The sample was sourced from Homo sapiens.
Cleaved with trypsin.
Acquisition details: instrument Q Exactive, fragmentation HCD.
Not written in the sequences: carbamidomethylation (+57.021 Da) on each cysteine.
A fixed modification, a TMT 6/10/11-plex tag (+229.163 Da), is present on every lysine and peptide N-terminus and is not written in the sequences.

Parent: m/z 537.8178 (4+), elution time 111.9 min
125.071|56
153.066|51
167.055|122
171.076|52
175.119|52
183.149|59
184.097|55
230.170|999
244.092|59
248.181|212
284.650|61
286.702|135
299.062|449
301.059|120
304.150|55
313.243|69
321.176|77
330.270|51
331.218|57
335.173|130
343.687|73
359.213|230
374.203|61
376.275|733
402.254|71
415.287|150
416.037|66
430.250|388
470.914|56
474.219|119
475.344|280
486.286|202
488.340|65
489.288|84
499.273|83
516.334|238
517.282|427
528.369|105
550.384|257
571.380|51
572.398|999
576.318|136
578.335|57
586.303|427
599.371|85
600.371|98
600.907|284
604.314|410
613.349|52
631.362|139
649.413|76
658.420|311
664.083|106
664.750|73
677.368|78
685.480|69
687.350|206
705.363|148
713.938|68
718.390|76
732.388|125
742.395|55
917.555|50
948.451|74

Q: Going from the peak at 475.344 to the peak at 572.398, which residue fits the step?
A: The separation is 97.054, consistent with proline (P) at residue mass 97.053.

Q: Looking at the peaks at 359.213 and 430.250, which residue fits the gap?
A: The gap comes to 71.037. The residue that fits is alanine (A), residue mass 71.037.

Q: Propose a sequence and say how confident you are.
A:
* EASSTQDTGKLPVK (99%)

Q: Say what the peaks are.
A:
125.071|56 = ?
153.066|51 = ?
167.055|122 = ?
171.076|52 = ?
175.119|52 = ?
183.149|59 = ?
184.097|55 = ?
230.170|999 = whole tag
244.092|59 = internal QD
248.181|212 = ?
284.650|61 = ?
286.702|135 = y(3)++
299.062|449 = ?
301.059|120 = ?
304.150|55 = ?
313.243|69 = ?
321.176|77 = ?
330.270|51 = ?
331.218|57 = a(1)
335.173|130 = ?
343.687|73 = ?
359.213|230 = b(1)
374.203|61 = ?
376.275|733 = y(1)
402.254|71 = a(2)
415.287|150 = internal GK
416.037|66 = ?
430.250|388 = b(2)
470.914|56 = ?
474.219|119 = ?
475.344|280 = y(2)
486.286|202 = ?
488.340|65 = ?
489.288|84 = a(3)
499.273|83 = b(3)-H2O
516.334|238 = internal TGK
517.282|427 = b(3)
528.369|105 = internal GKL
550.384|257 = y(6)++
571.380|51 = ?
572.398|999 = y(3)
576.318|136 = a(4)
578.335|57 = ?
586.303|427 = b(4)-H2O
599.371|85 = ?
600.371|98 = ?
600.907|284 = y(7)++
604.314|410 = b(4)
613.349|52 = ?
631.362|139 = internal DTGK
649.413|76 = y(8)-H2O++
658.420|311 = y(8)++
664.083|106 = ?
664.750|73 = ?
677.368|78 = a(5)
685.480|69 = y(4)
687.350|206 = b(5)-H2O
705.363|148 = b(5)
713.938|68 = y(9)-NH3++
718.390|76 = ?
732.388|125 = b(10)++
742.395|55 = ?
917.555|50 = ?
948.451|74 = b(7)

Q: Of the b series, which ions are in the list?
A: b1, b2, b3, b4, b5, b7 and b10.

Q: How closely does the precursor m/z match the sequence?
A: The error is +0.7 ppm relative to the theoretical m/z of 537.8174.

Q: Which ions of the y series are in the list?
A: y1, y2, y3, y4, y6, y7 and y8.